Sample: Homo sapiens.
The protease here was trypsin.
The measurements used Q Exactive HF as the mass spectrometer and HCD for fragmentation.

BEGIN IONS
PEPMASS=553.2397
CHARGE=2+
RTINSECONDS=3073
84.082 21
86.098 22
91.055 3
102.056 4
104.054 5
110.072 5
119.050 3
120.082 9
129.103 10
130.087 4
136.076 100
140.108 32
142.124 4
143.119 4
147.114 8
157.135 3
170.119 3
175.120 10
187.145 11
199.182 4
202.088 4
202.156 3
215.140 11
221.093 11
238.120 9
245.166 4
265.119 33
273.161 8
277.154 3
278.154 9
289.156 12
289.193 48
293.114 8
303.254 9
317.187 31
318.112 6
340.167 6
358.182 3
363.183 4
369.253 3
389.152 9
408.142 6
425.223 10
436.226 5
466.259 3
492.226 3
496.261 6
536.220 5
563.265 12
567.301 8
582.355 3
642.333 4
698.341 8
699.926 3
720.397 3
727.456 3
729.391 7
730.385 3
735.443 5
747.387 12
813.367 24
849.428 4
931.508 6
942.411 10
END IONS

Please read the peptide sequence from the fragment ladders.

The uncharged mass of the precursor at m/z 553.2397 (2+) is 1104.465 Da.

The y series goes from the C-terminus, and its starting value is water plus a proton (19.018):
y1 147.114: +128.096 = K
y2 278.154: +131.040 = M
y3 425.223: +147.069 = F
y4 496.261: +71.038 = A
y5 567.301: +71.040 = A
y6 698.341: +131.040 = M
y7 813.367: +115.026 = D
y8 942.411: +129.044 = E
From the end of the y ladder to the whole peptide (MH+): 163.06 = Y

Series: b; read from: N-terminus; start: a proton (1.007):
b2 293.114: +292.107 = a gap that fits E + Y (order open)
b3 408.142: +115.028 = D

Assigned peptide YEDMAAFMK, theoretical mass 1104.462 Da.

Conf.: very strong, 99%
Ion assignments:
imm(K-NH3): 84.082
imm(E): 102.056
imm(M): 104.054
imm(F): 120.082
y1-H2O: 129.103
y1-NH3: 130.087
imm(Y): 136.076
y1: 147.114
a2: 265.119
y2: 278.154
b2: 293.114
internal-DMA: 318.112
internal-DMAA: 389.152
b3: 408.142
y3: 425.223
y4: 496.261
y5: 567.301
y6: 698.341
y7: 813.367
y8: 942.411